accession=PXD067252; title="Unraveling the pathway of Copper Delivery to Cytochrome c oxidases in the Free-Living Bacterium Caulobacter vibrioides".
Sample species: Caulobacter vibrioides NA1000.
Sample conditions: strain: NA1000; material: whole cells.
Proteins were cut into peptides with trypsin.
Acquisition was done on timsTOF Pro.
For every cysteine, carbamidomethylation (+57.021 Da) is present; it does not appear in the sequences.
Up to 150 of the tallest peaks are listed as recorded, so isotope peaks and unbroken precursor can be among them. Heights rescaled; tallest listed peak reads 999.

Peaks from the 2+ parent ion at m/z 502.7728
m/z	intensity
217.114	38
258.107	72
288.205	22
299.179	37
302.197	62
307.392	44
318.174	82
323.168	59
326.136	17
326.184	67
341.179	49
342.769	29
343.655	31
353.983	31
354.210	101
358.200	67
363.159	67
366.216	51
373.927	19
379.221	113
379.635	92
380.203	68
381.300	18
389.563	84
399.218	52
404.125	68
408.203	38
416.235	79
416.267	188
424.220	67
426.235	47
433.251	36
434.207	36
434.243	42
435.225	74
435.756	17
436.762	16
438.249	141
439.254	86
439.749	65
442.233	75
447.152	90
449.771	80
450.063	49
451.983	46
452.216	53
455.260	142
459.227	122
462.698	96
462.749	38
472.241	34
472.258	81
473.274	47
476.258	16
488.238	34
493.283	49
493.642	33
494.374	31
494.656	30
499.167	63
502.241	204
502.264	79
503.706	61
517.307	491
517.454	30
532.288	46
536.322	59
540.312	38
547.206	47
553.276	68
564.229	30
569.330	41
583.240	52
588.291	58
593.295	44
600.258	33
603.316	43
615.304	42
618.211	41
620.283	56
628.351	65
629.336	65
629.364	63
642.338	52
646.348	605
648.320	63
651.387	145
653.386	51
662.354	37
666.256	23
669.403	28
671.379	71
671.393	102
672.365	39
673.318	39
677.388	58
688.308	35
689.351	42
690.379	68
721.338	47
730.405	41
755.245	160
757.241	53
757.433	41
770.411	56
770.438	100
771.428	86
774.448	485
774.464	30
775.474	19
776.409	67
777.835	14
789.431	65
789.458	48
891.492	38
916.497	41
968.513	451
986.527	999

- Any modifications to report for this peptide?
  None.

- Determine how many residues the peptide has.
  8 amino acid residues.

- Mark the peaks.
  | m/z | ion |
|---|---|
| 288.21 | y2 +IR |
| 416.27 | y3 +Q |
| 517.31 | y4 +T |
| 646.35 | y5 +E |
| 774.45 | y6 +K |
| 438.25 | y7^2+ +T |
| 488.24 | b4 |
| 628.35 | y5-H2O |
| 629.34 | y5-NH3 |
| 757.43 | y6-NH3 |
| 341.18 | b3-H2O |
| 472.24 | internal ETQI |

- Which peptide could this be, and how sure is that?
  ETKETQIR
Match confidence: near certain, 99%

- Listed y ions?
  y2, y3, y4, y5, y6 and y7.

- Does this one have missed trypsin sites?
  The count is 1, after K3.

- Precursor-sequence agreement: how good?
  Computed m/z 502.7722, giving +1.2 ppm error.